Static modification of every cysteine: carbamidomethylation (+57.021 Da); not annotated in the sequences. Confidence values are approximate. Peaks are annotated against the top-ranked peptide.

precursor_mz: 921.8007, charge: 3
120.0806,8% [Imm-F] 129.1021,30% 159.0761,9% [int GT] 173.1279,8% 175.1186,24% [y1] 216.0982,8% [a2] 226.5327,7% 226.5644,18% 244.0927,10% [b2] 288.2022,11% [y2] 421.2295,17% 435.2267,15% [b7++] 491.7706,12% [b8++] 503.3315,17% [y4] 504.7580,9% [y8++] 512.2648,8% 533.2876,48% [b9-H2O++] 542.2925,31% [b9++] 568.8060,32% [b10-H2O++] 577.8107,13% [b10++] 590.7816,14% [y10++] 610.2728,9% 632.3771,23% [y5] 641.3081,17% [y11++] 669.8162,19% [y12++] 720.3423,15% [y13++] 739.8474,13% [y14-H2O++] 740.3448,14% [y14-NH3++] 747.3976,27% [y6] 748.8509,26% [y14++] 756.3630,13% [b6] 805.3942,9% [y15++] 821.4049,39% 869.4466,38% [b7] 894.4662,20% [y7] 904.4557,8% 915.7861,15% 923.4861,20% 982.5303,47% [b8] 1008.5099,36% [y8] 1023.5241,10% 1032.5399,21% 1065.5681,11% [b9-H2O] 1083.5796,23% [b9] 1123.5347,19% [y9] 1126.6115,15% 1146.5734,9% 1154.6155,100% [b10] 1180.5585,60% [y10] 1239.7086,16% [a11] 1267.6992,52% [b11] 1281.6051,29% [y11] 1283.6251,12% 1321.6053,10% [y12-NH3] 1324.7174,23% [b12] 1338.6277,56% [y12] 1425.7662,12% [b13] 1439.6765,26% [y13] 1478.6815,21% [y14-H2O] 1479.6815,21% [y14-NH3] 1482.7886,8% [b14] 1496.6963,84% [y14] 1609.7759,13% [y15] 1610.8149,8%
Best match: NEQIRDIITAIGTGTGDNFDESKLR
Assignment confidence: 0.99
Lower-ranked matches: nothing close
PTMs: none; Matched intensity: 82%; Cleavages seen: 19 of 24; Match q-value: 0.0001; Neutral mass: 2762.380 Da; Order not shown by the fragments: N1-E2, Q3-D6, S22-K23

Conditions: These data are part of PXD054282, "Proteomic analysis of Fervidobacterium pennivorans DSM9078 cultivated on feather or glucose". This sample is of Fervidobacterium pennivorans DSM 9078 origin. The sample: strain: DSM 9078; genome: CP003260. Digestion: trypsin. Recorded on Orbitrap Exploris 480.